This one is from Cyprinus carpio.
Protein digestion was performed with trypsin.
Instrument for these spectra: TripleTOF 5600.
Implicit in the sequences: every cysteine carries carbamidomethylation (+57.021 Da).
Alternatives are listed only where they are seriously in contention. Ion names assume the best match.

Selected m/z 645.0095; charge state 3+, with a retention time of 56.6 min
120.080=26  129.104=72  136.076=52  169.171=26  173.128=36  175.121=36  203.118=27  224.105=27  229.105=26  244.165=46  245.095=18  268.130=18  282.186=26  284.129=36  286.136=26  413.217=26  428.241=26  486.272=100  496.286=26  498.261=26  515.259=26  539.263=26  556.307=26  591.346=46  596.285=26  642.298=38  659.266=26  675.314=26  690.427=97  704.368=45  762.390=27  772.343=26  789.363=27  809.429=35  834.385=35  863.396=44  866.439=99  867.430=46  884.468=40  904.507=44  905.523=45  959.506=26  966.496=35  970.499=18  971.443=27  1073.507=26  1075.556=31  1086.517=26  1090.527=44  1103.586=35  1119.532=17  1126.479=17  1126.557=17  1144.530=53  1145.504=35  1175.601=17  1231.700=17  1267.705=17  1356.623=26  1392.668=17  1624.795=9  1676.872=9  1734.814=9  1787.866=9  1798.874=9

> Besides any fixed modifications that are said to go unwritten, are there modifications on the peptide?
No, none.

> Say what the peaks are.
- 244.165: y(2) +PK
- 591.346: y(5) +TVF
- 690.427: y(6) +V
- 904.507: y(8) +DV
- 486.272: b(4)
- 809.429: b(7) +PPE
- 866.439: b(8) +G
- 515.259: b(9)++ +Y
- 1144.530: b(10) +D
- 129.104: y(1)-H2O
- 659.266: internal-PPEGYD
- 120.080: immonium F
- 136.076: immonium Y

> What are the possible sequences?
ERVTPPEGYDVVTVFPK
Estimated confidence: 0.99
Also possible: -

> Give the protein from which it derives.
PDZ and LIM domain protein 1-like (LOC109064247, A0A8C2JH83), residues 321 to 337.

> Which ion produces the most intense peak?
At m/z 486.272 the ion is b(4), which denotes the first 4 residues (ERVT), charge 1+.